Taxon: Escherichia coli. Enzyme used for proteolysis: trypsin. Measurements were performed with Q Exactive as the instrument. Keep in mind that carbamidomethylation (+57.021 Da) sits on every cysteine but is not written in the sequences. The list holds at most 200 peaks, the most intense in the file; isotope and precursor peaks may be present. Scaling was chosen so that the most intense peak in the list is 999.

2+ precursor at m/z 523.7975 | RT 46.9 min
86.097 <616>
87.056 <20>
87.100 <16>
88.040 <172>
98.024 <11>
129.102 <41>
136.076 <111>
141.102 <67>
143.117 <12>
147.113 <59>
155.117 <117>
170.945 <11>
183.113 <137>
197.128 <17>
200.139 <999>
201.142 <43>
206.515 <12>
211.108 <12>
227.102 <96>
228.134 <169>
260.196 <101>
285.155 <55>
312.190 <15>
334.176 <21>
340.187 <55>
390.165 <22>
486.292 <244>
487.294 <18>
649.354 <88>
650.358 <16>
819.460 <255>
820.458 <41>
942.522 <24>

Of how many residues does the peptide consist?
Number of residues: 9.

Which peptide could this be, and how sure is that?
NIGIYPEIK
Estimated probability: 0.99
Runners-up: nothing close

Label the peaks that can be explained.
a2+: 200.139
immonium L/I: 86.097
y7+: 819.460
y4+: 486.292
b2+: 228.134
immonium Y: 136.076
y2+: 260.196
internal PE: 227.102
y5+: 649.354
y1+: 147.113
internal PEI: 340.187
b3+: 285.155
a2+ M+1: 201.142
y1-H2O+: 129.102
y7+ M+1: 820.458
internal YPE: 390.165
internal GIY: 334.176
a1+: 87.056
y4+ M+1: 487.294
y5+ M+1: 650.358
immonium L/I M+1: 87.100
b2-NH3+: 211.108

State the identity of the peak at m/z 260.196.
It is y2+ at m/z 260.196: the last 2 residues (IK), charge 1+.

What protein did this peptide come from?
Glycerophosphodiester phosphodiesterase, periplasmic (glpQ, P09394), residues 165 to 173.

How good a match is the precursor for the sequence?
Calculation gives m/z 523.7977, hence an error of -0.3 ppm.